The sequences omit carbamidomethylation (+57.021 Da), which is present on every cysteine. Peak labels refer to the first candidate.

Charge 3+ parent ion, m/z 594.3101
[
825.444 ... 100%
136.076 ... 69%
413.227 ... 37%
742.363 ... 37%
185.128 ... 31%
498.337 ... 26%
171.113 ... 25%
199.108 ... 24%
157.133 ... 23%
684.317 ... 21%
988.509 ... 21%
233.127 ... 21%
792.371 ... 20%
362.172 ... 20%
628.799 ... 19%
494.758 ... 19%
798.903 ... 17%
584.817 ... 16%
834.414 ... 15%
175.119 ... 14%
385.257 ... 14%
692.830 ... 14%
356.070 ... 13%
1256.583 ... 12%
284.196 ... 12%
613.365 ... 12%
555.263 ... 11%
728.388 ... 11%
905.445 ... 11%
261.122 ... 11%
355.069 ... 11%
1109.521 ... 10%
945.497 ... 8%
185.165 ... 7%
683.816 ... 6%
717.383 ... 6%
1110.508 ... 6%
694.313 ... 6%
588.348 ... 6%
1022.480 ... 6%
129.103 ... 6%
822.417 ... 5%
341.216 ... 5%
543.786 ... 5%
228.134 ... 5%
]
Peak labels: y1 = 175.12, y5 = 694.31, y6 = 822.42, y8 = 1022.48, y9 = 1109.52, y9++ = 555.26, y10 = 1256.58, y10++ = 628.80, y11++ = 692.83, y12++ = 742.36, y13++ = 798.90, y14++ = 834.41, b2 = 185.13, y11-H2O++ = 683.82, y11-NH3++ = 684.32, a2 = 157.13, internal AIV = 284.20, internal IVQ = 341.22
Candidates:
1) LAIVQFSAEKNEFER - very strong, 99%
Modified residues: none
Molecular formula: C80H125N21O25
Monoisotopic mass: 1779.9155 Da
Error: -4.0 ppm
Backbone bonds with an ion: 10 of 14
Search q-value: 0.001
Species: Toxoplasma gondii
Measured neutral mass: 1779.908 Da

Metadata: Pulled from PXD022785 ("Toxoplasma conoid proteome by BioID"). The material is from Toxoplasma gondii RH. Sample conditions: strain: RH Δku80 TATi; material: tachyzoites; treatment: biotin; dose: 150 µM; time: 24 h; medium: ED1 medium in human foreskin fibroblasts; extract: streptavidin pulldown. Peptides were generated by digestion with trypsin. The spectra were recorded on Q Exactive.